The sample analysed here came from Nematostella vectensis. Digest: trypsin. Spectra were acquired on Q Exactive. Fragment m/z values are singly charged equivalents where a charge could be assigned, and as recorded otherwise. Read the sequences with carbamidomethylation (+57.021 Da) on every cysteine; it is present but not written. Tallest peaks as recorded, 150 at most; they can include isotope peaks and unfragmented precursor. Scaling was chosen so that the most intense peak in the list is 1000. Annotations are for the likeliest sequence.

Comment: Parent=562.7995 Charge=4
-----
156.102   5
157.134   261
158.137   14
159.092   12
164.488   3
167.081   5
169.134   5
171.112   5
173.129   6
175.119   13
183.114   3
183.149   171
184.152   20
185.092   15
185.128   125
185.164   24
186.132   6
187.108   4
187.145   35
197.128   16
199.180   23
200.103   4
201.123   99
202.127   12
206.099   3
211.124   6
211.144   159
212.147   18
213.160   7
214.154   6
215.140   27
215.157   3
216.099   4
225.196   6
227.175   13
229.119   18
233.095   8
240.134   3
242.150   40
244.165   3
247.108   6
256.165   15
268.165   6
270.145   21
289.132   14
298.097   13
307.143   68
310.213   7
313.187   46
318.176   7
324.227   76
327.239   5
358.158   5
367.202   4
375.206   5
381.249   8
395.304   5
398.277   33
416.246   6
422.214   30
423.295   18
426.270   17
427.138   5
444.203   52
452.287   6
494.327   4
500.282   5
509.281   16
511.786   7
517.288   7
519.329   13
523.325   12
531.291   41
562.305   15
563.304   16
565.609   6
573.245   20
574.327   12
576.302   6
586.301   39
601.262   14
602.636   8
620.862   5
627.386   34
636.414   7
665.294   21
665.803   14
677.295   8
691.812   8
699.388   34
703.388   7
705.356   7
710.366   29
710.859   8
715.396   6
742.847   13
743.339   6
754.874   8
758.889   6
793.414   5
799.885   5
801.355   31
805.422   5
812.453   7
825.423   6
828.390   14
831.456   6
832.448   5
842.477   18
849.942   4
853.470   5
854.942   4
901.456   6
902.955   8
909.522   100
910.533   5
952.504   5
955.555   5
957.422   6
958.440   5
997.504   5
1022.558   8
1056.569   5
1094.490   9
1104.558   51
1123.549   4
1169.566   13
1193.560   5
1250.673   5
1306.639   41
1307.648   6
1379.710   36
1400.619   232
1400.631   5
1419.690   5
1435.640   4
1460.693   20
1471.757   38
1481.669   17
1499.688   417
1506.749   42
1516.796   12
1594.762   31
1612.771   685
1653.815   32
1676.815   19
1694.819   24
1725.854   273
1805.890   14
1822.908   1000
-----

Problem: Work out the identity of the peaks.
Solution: y(15)+ (1822.908), y(13)+ (1612.771), y(12)+ (1499.688), y(14)+ (1725.854), a(2)+ (157.134), y(11)+ (1400.619), internal IP-CO (183.149), internal IP (211.144), b(2)+ (185.128), internal EV-CO (201.123), internal IPL (324.227), y(2)+ (307.143), y(3)+ (444.203), b(4)+ (313.187), internal LAG (242.150), a(5)+ (398.277), y(6)+ (801.355), y(13)-H2O+ (1594.762), internal LV-CO (185.164), internal LL-CO (199.180), y(10)++ (665.294), internal IP-CO isotope (184.152), y(4)+ (573.245), internal IP isotope (212.147), internal EV (229.119), internal PLLV (423.295), y(12)-H2O+ (1481.669), b(5)+ (426.270), b(3)+ (256.165), y(15)-NH3+ (1805.890), y(2)-H2O+ (289.132), y(9)++ (601.262), a(2)+ isotope (158.137), internal LL (227.175), internal HC (298.097), b(6)+ (523.325), internal EV-CO isotope (202.127), internal GIPL (381.249), y(15)-H2O++ (902.955), y(11)-H2O++ (691.812), internal LV (213.160), internal GIP (268.165), b(2)+ isotope (186.132), internal EHC (427.138), internal GI (171.112), internal EVE (358.158), internal AQ (200.103)

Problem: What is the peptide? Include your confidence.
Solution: ALAGIPLLVAQREDEVEHCK
Confidence: firm

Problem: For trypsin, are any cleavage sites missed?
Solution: 1 left uncut: after R12.